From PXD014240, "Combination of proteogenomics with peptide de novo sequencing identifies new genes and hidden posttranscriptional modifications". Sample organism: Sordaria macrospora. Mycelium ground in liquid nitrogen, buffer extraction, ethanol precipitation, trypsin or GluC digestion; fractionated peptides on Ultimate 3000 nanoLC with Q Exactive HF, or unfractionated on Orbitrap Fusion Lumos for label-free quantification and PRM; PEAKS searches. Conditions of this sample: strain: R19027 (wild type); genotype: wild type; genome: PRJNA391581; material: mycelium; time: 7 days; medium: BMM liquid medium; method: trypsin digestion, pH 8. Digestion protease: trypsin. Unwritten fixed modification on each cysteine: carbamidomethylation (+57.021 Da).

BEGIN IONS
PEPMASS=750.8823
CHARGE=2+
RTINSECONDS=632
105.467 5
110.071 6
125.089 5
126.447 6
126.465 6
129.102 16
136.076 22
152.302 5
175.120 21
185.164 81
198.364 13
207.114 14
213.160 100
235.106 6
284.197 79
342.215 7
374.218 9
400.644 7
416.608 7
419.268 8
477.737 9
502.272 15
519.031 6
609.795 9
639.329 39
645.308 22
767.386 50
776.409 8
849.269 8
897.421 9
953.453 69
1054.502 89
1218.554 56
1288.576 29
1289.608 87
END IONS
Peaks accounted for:
175.120 y1 +R
374.218 y3 +AQ
502.272 y4 +Q
639.329 y5 +H
767.386 y7 +GA
953.453 y9 +GE
1054.502 y10 +T
213.160 b2 +IV
284.197 b3 +A
185.164 a2
207.114 int(AY-28)
235.106 int(AY)
110.071 imm(H)
136.076 imm(Y)
Proposed sequence: IVAYTGEGAHQAQR
ID confidence: 0.99
Also possible: none close
Molecular formula: C64H101N21O21; Calculated monoisotopic mass: 1499.7481 Da; Bonds covered: 9 of 13; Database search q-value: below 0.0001; From protein: Alanine--tRNA ligase (ALA1, A0A8S8ZG11); Organism: Sordaria macrospora